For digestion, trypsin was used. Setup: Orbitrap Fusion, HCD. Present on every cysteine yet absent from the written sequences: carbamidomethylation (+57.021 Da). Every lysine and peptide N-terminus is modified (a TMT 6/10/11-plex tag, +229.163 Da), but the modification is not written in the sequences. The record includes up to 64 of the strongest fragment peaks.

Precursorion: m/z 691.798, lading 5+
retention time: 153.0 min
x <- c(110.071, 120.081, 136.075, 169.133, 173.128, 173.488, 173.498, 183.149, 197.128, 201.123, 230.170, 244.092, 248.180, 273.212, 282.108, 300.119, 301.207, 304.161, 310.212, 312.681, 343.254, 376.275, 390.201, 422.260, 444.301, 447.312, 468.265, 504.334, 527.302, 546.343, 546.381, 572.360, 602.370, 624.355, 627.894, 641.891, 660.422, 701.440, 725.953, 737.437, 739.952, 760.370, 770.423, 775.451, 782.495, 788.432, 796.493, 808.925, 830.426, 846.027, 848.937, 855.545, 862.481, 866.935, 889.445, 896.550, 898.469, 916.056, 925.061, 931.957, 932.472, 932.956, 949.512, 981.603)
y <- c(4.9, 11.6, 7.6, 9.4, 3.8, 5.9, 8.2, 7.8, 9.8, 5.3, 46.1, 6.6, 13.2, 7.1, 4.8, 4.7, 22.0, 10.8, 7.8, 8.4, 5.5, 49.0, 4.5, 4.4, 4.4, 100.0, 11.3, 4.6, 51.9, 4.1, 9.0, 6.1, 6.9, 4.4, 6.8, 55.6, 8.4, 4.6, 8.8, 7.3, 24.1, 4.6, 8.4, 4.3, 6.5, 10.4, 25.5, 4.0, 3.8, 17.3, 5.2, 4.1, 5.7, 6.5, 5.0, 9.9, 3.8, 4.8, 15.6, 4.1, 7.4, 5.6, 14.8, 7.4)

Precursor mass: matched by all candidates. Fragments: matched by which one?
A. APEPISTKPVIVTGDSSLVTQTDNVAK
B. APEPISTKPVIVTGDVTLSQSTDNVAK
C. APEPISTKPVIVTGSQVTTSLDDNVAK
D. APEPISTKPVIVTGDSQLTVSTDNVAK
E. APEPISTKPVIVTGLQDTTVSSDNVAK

Answer: E, APEPISTKPVIVTGLQDTTVSSDNVAK. For the b and y ions, the match counts are 15 for A, 15 for B, 15 for C, 15 for D and 18 for E.

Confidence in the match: 99%
Fragment matches: 376.275: y(1), 447.312: y(2), 546.381: y(3), 660.422: y(4), 775.451: y(5), 862.481: y(6), 949.512: y(7), 301.207: b(1), 527.302: b(3), 624.355: b(4), 737.437: b(5), 641.891: b(8)²⁺, 739.952: b(10)²⁺, 796.493: b(11)²⁺, 846.027: b(12)²⁺, 896.550: b(13)²⁺, 925.061: b(14)²⁺, 981.603: b(15)²⁺, 916.056: b(14)-H2O²⁺, 273.212: a(1), 169.133: internal PV-CO, 173.128: internal IS-CO, 197.128: internal PV, 201.123: internal IS, 244.092: internal QD, 310.212: internal PVI, 546.343: internal STK, 230.170: intact tag